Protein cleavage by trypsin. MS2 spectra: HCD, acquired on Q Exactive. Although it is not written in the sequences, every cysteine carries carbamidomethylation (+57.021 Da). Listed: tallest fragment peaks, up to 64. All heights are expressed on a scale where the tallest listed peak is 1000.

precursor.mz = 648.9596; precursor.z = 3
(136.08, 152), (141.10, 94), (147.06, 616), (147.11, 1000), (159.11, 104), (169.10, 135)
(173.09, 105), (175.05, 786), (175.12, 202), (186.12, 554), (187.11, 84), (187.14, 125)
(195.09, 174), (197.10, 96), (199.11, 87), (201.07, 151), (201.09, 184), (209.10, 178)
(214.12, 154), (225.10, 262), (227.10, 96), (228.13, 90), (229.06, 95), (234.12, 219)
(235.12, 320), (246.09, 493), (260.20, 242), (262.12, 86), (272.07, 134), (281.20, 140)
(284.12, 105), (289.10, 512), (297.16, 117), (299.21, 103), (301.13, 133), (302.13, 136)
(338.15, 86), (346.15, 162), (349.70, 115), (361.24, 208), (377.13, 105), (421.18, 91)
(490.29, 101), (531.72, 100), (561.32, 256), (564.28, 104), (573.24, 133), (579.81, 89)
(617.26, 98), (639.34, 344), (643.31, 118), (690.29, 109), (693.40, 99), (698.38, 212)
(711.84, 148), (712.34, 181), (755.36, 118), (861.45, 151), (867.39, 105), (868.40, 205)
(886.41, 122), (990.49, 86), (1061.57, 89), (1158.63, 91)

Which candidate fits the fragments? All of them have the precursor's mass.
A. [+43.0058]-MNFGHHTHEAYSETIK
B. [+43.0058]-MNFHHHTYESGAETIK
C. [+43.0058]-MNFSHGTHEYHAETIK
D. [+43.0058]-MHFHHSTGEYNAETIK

C ([+43.0058]-MNFSHGTHEYHAETIK).

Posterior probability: 0.90
Assignments:
* 136.08 = immonium Y
* 147.06 = a1
* 147.11 = y1
* 173.09 = internal AE-CO
* 175.05 = b1
* 195.09 = internal HG
* 197.10 = internal SH-CO
* 201.09 = internal AE
* 209.10 = internal HA
* 225.10 = internal SH
* 234.12 = internal NF-CO
* 260.20 = y2
* 262.12 = internal NF
* 272.07 = b2-NH3
* 284.12 = internal AET-H2O
* 289.10 = b2
* 301.13 = internal YH
* 302.13 = internal AET
* 338.15 = internal HAE
* 349.70 = y6++
* 361.24 = y3
* 490.29 = y4
* 561.32 = y5
* 564.28 = y9++
* 643.31 = y11++
* 698.38 = y6
* 711.84 = y12++
* 712.34 = y12++ isotope
* 755.36 = y13++
* 861.45 = y7
* 990.49 = y8